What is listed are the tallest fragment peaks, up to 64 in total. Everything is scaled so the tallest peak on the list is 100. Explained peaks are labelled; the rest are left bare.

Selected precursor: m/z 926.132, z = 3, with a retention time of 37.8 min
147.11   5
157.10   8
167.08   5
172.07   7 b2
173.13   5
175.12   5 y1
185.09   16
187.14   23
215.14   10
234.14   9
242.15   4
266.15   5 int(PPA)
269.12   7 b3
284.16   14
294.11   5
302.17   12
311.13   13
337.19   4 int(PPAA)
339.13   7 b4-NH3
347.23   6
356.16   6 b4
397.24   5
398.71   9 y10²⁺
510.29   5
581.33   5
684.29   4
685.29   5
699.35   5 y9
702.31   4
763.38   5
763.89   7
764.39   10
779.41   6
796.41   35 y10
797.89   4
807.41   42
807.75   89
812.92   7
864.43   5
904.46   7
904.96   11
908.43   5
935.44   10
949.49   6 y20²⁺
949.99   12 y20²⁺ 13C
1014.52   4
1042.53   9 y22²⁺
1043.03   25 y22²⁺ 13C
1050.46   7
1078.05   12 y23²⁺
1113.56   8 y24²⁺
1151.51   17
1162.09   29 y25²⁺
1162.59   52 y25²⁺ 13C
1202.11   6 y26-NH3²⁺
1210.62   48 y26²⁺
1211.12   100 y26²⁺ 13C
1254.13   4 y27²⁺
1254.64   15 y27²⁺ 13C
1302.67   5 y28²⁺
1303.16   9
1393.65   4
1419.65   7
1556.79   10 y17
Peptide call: GNPSPPAAGEGQRPPPPLC[Carbamidomethyl]VPGGGGGAPAR as its M+1 isotope
Chance of being right: 90%
Modifications: carbamidomethylation on C19 | Formula: C118H187N39O37S | Calculated mass: 2774.3671 Da | Share of listed intensity explained: 51% | Bonds covered: 12 of 29 | Protein match: Tetratricopeptide repeat protein 9A (TTC9, Q92623) | Species: Homo sapiens | Precursor neutral mass: 2775.374 Da (M+1 peak)

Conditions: The sample comes from Homo sapiens. Conditions of this sample: clinical group: histologically normal; time: adult; material: CD4+ T cells; extract: basic reversed-phase peptide fractionation; method: basic reversed-phase fractionation, LTQ Orbitrap Elite; fraction: 04. The protease here was trypsin. Fragmentation = HCD.